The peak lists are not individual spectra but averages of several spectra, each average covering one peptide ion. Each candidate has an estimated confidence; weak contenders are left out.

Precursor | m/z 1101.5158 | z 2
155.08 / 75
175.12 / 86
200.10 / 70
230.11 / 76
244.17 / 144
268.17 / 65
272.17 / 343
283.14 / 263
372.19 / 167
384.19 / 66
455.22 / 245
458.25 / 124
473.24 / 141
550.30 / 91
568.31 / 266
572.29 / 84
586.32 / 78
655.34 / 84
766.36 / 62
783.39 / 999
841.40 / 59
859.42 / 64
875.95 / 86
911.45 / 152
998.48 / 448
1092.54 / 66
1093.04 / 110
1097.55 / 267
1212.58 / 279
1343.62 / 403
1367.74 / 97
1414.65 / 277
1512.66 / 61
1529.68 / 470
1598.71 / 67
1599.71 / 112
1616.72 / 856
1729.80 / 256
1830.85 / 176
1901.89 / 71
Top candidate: ATQATLSN(deam)AMDVSQPNNWPR [very strong]
Molecular formula: C92H144N28O33S
Monoisotopic mass: 2201.0171 Da
Share of listed intensity explained: 91%
Protein: Threonine synthase (thrC, P00934)
Organism: Escherichia coli
Ion assignments:
y6: 783.39
y14: 1616.72
y13: 1529.68
y8: 998.48
y11: 1343.62
y2: 272.17
y10: 1212.58
y12: 1414.65
y9: 1097.55
b6-H2O: 568.31
b3-H2O: 283.14
y15: 1729.80
b5-H2O: 455.22
y16: 1830.85
b4: 372.19
y7: 911.45
b5: 473.24
y3: 458.25
y14-H2O isotope: 1599.71
y1: 175.12
y4: 572.29
b7-H2O: 655.34
b6: 586.32
TQ internal: 230.11
b2-H2O: 155.08
y17: 1901.89
QA internal: 200.10
y14-H2O: 1598.71
b9: 859.42
y6-NH3: 766.36
y13-NH3: 1512.66
b9-H2O: 841.40

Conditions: Biological source: Escherichia coli. Peptides were fragmented with HCD.